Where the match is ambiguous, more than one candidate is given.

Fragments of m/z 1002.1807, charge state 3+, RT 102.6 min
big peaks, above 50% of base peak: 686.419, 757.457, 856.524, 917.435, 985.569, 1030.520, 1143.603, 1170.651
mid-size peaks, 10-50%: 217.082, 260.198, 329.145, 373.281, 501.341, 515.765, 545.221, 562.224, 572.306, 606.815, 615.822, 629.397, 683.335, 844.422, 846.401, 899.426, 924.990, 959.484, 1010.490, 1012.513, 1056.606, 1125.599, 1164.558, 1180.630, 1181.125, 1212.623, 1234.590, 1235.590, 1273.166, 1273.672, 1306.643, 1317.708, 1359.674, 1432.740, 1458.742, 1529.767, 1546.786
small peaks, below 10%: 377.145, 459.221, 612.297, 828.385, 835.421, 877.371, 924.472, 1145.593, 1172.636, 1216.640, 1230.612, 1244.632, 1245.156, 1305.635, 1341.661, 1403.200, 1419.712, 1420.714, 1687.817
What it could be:
  APLGTAGDYALISEVNDFNAEVAGQGAIIK	fair
  PALGTAGDYALISEVNDFNAEVAGQGAIIK	speculative
The peaks leave doubt about the order of one residue pair.
Measured neutral mass: 3003.520 Da
Annotation (best match):
| m/z | ion |
|---|---|
| 217.082 | int. SE |
| 260.198 | y2 |
| 329.145 | int. VND |
| 373.281 | y3 |
| 377.145 | int. NDF |
| 501.341 | y5 |
| 629.397 | y6 |
| 683.335 | b8 |
| 686.419 | y7 |
| 757.457 | y8 |
| 828.385 | b9-H2O |
| 846.401 | b9 |
| 856.524 | y9 |
| 899.426 | b10-H2O |
| 917.435 | b10 |
| 985.569 | y10 |
| 1012.513 | b11-H2O |
| 1030.520 | b11 |
| 1056.606 | y11 |
| 1125.599 | b12-H2O |
| 1143.603 | b12 |
| 1170.651 | y12 |
| 1212.623 | b13-H2O |
| 1317.708 | y13 |
| 1341.661 | b14-H2O |
| 1359.674 | b14 |
| 1432.740 | y14 |
| 1458.742 | b15 |
| 1529.767 | y15-NH3 |
| 1546.786 | y15 |
| 1687.817 | b17 |

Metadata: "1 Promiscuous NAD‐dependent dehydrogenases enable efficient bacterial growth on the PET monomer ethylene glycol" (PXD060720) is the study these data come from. The sample was prepared from Paracoccus denitrificans SD1. Conditions of this sample: material: cells. Digest: trypsin. Instrument used: Orbitrap Exploris 480. Fragmentation used: HCD.